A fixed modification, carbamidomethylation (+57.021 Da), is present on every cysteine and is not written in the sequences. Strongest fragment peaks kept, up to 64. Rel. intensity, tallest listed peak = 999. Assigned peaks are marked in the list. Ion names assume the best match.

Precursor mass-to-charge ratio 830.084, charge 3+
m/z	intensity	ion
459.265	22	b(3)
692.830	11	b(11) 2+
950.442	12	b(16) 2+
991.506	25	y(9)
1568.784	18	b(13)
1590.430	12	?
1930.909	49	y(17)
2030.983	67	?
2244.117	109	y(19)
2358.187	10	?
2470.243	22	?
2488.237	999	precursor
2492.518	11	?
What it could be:
1. MLK[+86.0368]VNDEHPAYLASDEITTVR, outside chance
Neutral mass: 2487.230 Da

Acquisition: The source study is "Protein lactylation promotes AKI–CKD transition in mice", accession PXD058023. Species sampled: Mus musculus. The proteins were cleaved with trypsin. The instrument used was timsTOF Pro. Processing: isotope clusters collapsed and converted to charge 1; other peaks left as measured.